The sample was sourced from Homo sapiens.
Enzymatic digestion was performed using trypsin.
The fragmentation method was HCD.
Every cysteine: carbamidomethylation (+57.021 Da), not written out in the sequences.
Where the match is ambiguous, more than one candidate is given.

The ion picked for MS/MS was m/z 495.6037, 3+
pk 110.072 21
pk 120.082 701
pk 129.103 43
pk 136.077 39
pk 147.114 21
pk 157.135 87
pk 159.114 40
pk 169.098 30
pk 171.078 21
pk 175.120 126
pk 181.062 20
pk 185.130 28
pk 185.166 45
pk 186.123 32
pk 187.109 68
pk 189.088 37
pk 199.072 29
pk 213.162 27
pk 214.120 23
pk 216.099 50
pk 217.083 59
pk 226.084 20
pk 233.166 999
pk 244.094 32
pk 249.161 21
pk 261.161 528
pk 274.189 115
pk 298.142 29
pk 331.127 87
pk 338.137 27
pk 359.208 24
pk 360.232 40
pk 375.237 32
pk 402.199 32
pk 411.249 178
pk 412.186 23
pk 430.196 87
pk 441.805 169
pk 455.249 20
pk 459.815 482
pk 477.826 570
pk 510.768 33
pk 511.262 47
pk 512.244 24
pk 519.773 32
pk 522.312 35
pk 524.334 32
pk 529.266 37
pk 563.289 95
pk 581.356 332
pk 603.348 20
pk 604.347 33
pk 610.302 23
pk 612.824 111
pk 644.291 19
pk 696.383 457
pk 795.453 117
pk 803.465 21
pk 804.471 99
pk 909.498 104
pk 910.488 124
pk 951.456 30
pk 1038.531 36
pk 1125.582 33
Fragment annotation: 110.072 -> H immonium, 120.082 -> F immonium, 159.114 -> VS-CO internal, 169.098 -> VS-H2O internal, 175.120 -> y1, 185.166 -> LV-CO internal, 186.123 -> NV-CO internal, 187.109 -> VS internal, 189.088 -> SQ(+0.98)-CO internal, 199.072 -> SQ(+0.98)-H2O internal, 213.162 -> LV internal, 214.120 -> NV internal, 216.099 -> Q(+0.98)N-CO internal, 217.083 -> SQ(+0.98) internal, 233.166 -> a2, 244.094 -> Q(+0.98)N internal, 261.161 -> b2, 274.189 -> y2, 331.127 -> SQ(+0.98)N internal, 360.232 -> b3, 411.249 -> y3, 430.196 -> VSQ(+0.98)N internal, 455.249 -> y8++, 510.768 -> y9-H2O++, 511.262 -> y9-NH3++, 519.773 -> y9++, 524.334 -> y4, 563.289 -> y10++, 581.356 -> y5, 612.824 -> y11++, 696.383 -> y6, 795.453 -> y7, 909.498 -> y8, 1038.531 -> y9, 1125.582 -> y10
Sequences that fit:
  FLVSQ(+0.98)NVDGLHVR	0.90
  FLVSQN(+0.98)VDGLHVR	0.10
The site of the modification is ambiguous.
Chemical formula: C66H105N19O20; Calculated mass: 1483.7783 Da; Share of listed intensity explained: 69%; Bond coverage: 11 of 12; Source protein: NAD-dependent protein deacylase sirtuin-6 (SIRT6, Q8N6T7); Position in protein: 109-121; Organism: Homo sapiens; Precursor neutral mass: 1483.789 Da